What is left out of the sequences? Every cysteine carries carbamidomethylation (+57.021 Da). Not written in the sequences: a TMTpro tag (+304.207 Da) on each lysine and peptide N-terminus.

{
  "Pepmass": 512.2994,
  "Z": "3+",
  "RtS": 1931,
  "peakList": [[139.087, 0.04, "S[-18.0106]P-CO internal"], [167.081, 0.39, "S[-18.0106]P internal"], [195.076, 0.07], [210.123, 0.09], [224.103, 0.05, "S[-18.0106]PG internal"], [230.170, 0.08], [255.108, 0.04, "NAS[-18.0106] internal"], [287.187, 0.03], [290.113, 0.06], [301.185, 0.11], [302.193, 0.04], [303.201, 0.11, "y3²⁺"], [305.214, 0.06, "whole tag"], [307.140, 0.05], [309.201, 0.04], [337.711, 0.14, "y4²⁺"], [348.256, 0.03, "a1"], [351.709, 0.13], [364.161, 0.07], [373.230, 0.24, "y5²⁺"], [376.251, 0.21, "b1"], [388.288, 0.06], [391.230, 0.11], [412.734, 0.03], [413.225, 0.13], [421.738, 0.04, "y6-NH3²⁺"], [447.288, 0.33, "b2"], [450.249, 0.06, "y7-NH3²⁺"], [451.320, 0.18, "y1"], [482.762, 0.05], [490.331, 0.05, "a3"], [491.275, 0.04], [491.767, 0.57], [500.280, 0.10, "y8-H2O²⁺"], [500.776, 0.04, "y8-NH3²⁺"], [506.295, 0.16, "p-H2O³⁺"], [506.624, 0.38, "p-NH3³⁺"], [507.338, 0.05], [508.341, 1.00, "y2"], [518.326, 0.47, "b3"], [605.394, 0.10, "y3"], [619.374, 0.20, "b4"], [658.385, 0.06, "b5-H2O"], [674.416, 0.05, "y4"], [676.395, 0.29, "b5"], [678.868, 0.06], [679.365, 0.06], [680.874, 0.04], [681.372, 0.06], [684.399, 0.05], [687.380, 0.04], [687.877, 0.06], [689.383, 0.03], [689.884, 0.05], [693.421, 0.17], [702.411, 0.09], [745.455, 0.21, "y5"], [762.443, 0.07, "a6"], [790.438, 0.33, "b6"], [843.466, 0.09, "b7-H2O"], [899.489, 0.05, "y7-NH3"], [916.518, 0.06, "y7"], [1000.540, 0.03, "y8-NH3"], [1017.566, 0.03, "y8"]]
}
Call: AAATGNAS[-18.0106]PGK (confidence 90%)
Mods: dehydration on S8
Formula: C54[13C]14H113N15[15N]4O20
Calculated monoisotopic mass: 1533.8760 Da
Precursor error: +0.2 ppm
Share of listed intensity explained: 69%
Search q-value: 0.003
Organism: Homo sapiens
Measured neutral mass: 1533.876 Da

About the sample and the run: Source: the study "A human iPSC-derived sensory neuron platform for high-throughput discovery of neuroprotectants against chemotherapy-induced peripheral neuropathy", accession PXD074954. The biological material was derived from Homo sapiens. The study builds a human iPSC-derived sensory neuron model of paclitaxel-induced axon degeneration and screens kinase inhibitors for neuroprotection, identifying STE20 kinases (MAP4K4, MINK1, TNIK) as targets. This dataset holds the 24 high-pH reversed-phase fractions of one TMTpro 18plex phosphoproteome multiplex, in which the compared conditions are mixed within each run. Conditions of this sample: run type: fraction series; extract: Fe-NTA phosphopeptide enrichment; fraction: 10. Protease: trypsin. The peptide ions were fragmented by HCD; the mass spectrometer was Orbitrap Ascend.